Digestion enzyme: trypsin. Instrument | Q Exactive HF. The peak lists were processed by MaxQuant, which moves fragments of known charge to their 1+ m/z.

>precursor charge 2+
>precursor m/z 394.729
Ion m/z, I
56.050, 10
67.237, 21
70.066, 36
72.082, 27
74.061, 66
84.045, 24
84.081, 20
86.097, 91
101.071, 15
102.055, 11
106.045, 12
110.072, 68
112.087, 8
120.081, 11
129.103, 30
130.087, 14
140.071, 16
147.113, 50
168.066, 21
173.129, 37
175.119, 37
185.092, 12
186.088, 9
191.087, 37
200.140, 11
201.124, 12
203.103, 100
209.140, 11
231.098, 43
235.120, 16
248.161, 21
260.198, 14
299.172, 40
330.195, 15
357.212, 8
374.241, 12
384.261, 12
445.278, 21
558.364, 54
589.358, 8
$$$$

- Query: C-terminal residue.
  Lysine [K].

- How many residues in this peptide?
  The peptide is 7 residues long.

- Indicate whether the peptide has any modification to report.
  No, none.

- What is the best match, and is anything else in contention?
  TELANIK (0.99)

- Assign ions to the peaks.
  74.061,a1+
84.045,Imm-E-H2O
84.081,Imm-K-NH3
86.097,Imm-L/I
102.055,Imm-E
129.103,y1-H2O+
130.087,y1-NH3+
147.113,y1+
186.088,internal-AN
203.103,a2+
231.098,b2+
260.198,y2+
299.172,internal-LAN
357.212,y3-NH3+
374.241,y3+
445.278,y4+
558.364,y5+

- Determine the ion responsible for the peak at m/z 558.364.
  The signal at m/z 558.364 is annotated y5+: the last 5 residues (LANIK), charge 1+.